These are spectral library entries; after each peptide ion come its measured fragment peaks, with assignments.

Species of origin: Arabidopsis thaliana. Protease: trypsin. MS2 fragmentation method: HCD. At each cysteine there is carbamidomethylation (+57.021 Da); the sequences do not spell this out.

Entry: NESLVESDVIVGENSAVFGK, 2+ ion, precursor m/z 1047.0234
173.128|17 "internal SL-CO"
175.118|23
178.222|999
178.241|100
178.251|37
201.123|20 "internal SL"
204.134|44 "y2"
216.098|30 "a2"
226.082|39 "b2-H2O"
244.093|193 "b2"
312.158|21
313.115|233 "b3-H2O"
331.125|77 "b3"
351.203|141 "y3"
372.189|20 "internal NSAV"
385.176|17
409.172|22
426.199|183 "b4-H2O"
427.196|28
431.178|18 "internal VESD"
441.174|17
444.209|54 "b4"
450.273|55 "y4"
459.189|21
521.311|24 "y5"
526.252|27 "b5-NH3"
530.246|28
541.228|17
543.277|19 "b5"
544.266|24
558.253|40
608.339|35 "y6"
613.279|22
640.301|20
643.330|40
654.328|16
657.327|17
663.281|20
712.349|17
722.386|57 "y7"
847.409|30
851.427|30 "y8"
874.369|24 "b8"
908.446|200 "y9"
918.035|31
955.443|25 "b9-H2O"
973.465|17
975.473|30
989.490|16
990.489|21 "y10-NH3"
1007.514|156 "y10"
1074.527|20
1108.706|16
1120.600|108 "y11"
1145.575|29
1219.666|54 "y12"
1273.644|25
1334.710|27 "y13"
1344.653|27
1420.766|22
1421.723|66 "y14"
1431.704|40
1550.762|88 "y15"
1649.826|50 "y16"
Confidence in the match: 99%

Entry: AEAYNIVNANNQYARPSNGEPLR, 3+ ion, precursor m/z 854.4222
173.092|73 "a2"
175.118|80 "y1"
178.228|715
189.347|19
199.180|42
200.139|44 "internal NI-CO"
201.086|225 "b2"
207.112|38 "internal AY-CO"
228.135|32 "internal NI"
235.108|34 "internal AY"
244.093|24
253.082|29
272.124|150 "b3"
278.114|89 "internal YN"
315.129|24
341.145|25
349.152|65 "internal AYN"
368.230|49 "y3-NH3"
385.256|116 "y3"
390.170|24
449.130|29
504.206|37
532.206|57 "b5-NH3"
549.228|20 "b5"
630.335|22 "y11++"
662.316|37 "b6"
694.366|31 "y12++"
751.878|34
808.404|85 "y14++"
808.904|97 "y14++ isotope"
843.919|175 "y15++"
852.454|22
869.446|147 "y8"
892.429|84 "y16-NH3++"
900.942|575 "y16++"
906.431|35
932.432|31
941.472|49 "y17-H2O++"
941.963|106 "y17-NH3++"
950.476|999 "y17++"
955.470|64
955.964|85
998.514|26 "y18-NH3++"
1007.019|301 "y18++"
1012.519|28
1047.495|23
1055.525|98 "y19-NH3++"
1064.038|375 "y19++"
1070.009|27
1079.555|51 "y10-NH3"
1137.566|30
1145.569|141 "y20++"
1151.063|32
1173.074|30
1181.089|106 "y21++"
1242.599|33
1251.610|26
1261.653|56
1416.612|31
1417.629|42
1464.730|26
1515.685|50
1516.681|51
1598.762|27 "y14-NH3"
Confidence in the match: 99%

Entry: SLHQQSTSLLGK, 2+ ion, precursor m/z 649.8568
120.080|72
129.102|288 "y1-H2O"
130.086|127 "y1-NH3"
136.076|38
138.065|24
141.102|26
147.112|165 "y1"
155.092|38
173.128|137 "a2"
175.118|27
178.211|115
178.231|999
180.951|25
186.123|103 "y2-H2O"
194.586|24
197.129|27
200.139|43
201.123|50 "b2"
204.134|477 "y2"
222.701|26
228.134|29
240.097|26
244.164|28
249.097|47
258.146|37
266.125|116 "internal HQ"
276.155|35
281.145|34
294.265|26
317.219|216 "y3"
320.172|146 "b3-H2O"
338.182|238 "b3"
339.280|26
355.207|51
430.302|34 "y4"
466.242|119 "b4"
479.191|54
483.264|30
497.197|41
532.286|29
549.798|252 "y10++"
594.303|67 "b5"
618.391|58 "y6"
669.296|45
681.328|37 "b6"
705.410|88 "y7"
729.321|30
764.369|88 "b7-H2O"
782.380|158 "b7"
783.372|42
816.442|82 "y8-NH3"
817.458|30
833.456|81
851.401|169 "b8-H2O"
869.410|94 "b8"
895.458|72
943.510|47 "y9-H2O"
944.503|121 "y9-NH3"
961.537|135 "y9"
962.521|53
964.478|154 "b9-H2O"
982.490|69 "b9"
1095.575|52 "b10"
1098.595|55 "y10"
Confidence in the match: 99%